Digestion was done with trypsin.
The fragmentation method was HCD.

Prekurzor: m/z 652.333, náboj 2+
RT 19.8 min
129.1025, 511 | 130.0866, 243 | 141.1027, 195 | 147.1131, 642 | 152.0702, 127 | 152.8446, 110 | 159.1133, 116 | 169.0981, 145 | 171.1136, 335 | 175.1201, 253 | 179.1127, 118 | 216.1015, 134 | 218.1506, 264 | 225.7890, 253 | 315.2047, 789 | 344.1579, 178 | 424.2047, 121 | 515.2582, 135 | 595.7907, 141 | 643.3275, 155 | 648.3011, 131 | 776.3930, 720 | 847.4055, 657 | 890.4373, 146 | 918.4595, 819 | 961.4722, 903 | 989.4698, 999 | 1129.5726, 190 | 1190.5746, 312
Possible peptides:
- IGSQAAPAEAAPAK + a sodium ion in place of a proton (+21.982 Da) (site open) 90%
Peak identities:
- y1-H2O, 129.1025
- y1-NH3, 130.0866
- int AP-CO, 141.1027
- y1, 147.1131
- int AP, 169.0981
- b2, 171.1136
- y2, 218.1506
- y3, 315.2047
- int GSQA, 344.1579
- y11-NH3++, 515.2582
- y13++, 595.7907
- precursor-H2O++, 643.3275
- y8, 776.3930
- b9, 847.4055
- y10, 918.4595
- a11, 961.4722
- b11, 989.4698
- y13, 1190.5746